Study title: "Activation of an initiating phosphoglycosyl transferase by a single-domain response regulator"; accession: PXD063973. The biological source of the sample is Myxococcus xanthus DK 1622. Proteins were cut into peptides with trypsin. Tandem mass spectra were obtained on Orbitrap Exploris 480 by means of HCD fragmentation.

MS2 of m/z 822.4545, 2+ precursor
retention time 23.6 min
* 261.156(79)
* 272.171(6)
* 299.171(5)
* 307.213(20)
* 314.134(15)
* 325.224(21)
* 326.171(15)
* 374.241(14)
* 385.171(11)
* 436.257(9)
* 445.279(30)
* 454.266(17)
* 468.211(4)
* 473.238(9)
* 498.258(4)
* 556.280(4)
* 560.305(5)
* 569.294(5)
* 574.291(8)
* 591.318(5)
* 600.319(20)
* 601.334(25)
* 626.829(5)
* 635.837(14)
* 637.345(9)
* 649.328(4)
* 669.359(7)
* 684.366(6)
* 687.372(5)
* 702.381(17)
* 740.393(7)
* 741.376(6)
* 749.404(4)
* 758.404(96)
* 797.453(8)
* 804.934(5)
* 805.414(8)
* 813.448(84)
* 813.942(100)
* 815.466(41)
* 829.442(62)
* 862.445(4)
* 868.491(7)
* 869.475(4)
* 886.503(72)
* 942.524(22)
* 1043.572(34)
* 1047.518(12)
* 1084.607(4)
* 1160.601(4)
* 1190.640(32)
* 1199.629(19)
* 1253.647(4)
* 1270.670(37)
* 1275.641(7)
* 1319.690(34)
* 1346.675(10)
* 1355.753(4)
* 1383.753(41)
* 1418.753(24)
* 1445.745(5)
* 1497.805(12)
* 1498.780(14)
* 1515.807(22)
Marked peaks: {"261.156": "y2", "299.171": "int. AIN", "307.213": "b3-H2O", "314.134": "int. PTD", "325.224": "b3", "326.171": "int. PVE", "374.241": "y3", "385.171": "int. APTD", "436.257": "b4-H2O", "445.279": "y4", "454.266": "b4", "473.238": "int. PVEF", "498.258": "int. PTDAI", "560.305": "y5", "574.291": "int. PVEFT", "591.318": "b11-H2O²⁺", "600.319": "b11²⁺", "601.334": "b5", "626.829": "b12-H2O²⁺", "635.837": "b12²⁺", "684.366": "b6-H2O", "687.372": "int. PVEFTI", "702.381": "b6", "740.393": "y7-H2O", "741.376": "y7-NH3", "749.404": "b14²⁺", "758.404": "y7", "797.453": "b7-H2O", "813.448": "parent-H2O²⁺", "813.942": "parent-NH3²⁺", "815.466": "b7", "829.442": "y8", "868.491": "b8-H2O", "869.475": "b8-NH3", "886.503": "b8", "942.524": "y9", "1043.572": "y10", "1084.607": "b10", "1190.640": "y11", "1199.629": "b11", "1253.647": "b12-NH3", "1270.670": "b12", "1319.690": "y12", "1355.753": "a13", "1383.753": "b13", "1418.753": "y13", "1497.805": "b14", "1498.780": "y14-NH3", "1515.807": "y14"}
Top hit: KPVEFTIAPTDAINK
Conf.: very high, 99%
PTMs: none | Molecular formula: C75H122N18O23 | Monoisotopic mass: 1642.8930 Da | Matched intensity: 93% | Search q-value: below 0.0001 | From protein: acetyl-CoA C-acetyltransferase (MXAN_3791, Q1D5V0) | Position in protein: 286-300 | Organism: Myxococcus xanthus | Observed mass: 1642.894 Da | Stretches of unproven order: P9-T10